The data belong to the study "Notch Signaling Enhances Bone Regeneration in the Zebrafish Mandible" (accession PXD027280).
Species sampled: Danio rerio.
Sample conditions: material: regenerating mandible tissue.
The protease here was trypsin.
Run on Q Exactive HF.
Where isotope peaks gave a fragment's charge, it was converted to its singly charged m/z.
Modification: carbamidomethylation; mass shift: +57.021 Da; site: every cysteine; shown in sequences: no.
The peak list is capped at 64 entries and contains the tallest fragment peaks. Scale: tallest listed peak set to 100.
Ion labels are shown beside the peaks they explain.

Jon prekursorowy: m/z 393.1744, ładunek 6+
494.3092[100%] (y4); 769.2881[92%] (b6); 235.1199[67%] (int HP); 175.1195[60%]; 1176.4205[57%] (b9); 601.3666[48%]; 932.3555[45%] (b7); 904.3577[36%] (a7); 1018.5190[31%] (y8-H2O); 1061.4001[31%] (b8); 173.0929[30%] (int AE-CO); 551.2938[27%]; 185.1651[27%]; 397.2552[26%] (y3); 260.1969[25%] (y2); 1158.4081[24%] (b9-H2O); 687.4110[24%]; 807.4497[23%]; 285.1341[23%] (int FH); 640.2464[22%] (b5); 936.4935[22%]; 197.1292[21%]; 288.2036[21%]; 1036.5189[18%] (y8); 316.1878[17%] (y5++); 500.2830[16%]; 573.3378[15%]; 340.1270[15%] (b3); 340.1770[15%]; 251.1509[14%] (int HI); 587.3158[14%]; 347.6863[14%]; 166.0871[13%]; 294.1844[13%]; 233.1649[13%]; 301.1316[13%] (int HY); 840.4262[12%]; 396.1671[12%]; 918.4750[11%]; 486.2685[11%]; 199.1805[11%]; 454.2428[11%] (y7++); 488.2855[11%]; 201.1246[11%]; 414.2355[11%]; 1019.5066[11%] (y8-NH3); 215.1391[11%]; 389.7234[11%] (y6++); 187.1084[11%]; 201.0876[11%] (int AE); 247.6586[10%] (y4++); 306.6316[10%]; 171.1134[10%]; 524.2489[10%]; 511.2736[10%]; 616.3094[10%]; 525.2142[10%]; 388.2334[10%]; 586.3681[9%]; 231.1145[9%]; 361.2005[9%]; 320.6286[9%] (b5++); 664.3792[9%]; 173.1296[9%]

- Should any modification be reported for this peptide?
  None to report.

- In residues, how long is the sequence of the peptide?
  Number of residues: 19.

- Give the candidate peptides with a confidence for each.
  SDHYHEYEDAAEEFHPHIK [99%]

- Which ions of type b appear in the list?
  b3, b5, b6, b7, b8 and b9.

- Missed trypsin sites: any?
  Zero.

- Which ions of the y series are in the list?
  y2, y3, y4, y5, y6, y7 and y8.